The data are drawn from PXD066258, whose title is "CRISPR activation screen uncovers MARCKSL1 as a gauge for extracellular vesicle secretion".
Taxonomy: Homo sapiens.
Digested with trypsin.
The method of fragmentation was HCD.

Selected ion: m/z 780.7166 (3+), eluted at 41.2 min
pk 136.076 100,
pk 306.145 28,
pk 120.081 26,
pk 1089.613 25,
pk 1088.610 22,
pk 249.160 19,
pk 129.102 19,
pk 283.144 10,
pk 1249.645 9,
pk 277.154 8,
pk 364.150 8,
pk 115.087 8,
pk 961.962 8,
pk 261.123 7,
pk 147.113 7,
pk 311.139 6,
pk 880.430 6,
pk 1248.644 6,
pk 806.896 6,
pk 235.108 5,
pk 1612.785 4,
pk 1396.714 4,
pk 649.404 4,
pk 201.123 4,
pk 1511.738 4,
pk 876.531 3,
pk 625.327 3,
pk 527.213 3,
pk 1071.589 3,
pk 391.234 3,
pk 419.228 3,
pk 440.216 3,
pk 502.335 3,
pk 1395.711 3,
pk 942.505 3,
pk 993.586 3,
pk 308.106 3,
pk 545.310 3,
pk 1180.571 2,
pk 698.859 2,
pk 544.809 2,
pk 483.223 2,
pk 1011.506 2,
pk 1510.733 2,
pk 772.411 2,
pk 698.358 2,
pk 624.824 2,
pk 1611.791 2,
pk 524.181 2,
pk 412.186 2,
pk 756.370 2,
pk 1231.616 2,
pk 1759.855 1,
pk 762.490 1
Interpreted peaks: 115.09 -> a2, 120.08 -> imm(F), 129.10 -> y1-H2O, 136.08 -> imm(Y), 147.11 -> y1, 235.11 -> int(AY), 249.16 -> int(YI-CO), 277.15 -> int(YI), 283.14 -> int(YF-CO), 306.15 -> b3, 308.11 -> int(FC[+57.0215]), 311.14 -> int(YF), 364.15 -> int(FTD), 391.23 -> a4, 412.19 -> int(YFT), 419.23 -> b4, 440.22 -> int(YIY), 502.34 -> y4, 524.18 -> int(TDFC[+57.0215]), 527.21 -> int(YFTD), 544.81 -> y9++, 545.31 -> y9++ iso1, 624.82 -> y10++, 649.40 -> y5, 698.36 -> y11++, 698.86 -> y11++ iso1, 762.49 -> y6, 876.53 -> y7, 1071.59 -> y9-NH3, 1088.61 -> y9, 1089.61 -> y9 iso1, 1231.62 -> y10-NH3, 1248.64 -> y10, 1249.65 -> y10 iso1, 1395.71 -> y11, 1396.71 -> y11 iso1, 1510.73 -> y12, 1611.79 -> y13
Rank 1: AAYIYFTDFC[+57.0215]PDNLFNKIK, 98%
Chemical formula: C111H158N24O30S
Monoisotopic mass: 2339.1296 Da
Mass error: -0.7 ppm
Intensity explained: 86%
Backbone bonds with an ion: 12 of 18
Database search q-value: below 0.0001
Source protein: Syntaxin-binding protein 3 (STXBP3, O00186)
Protein positions: 105-123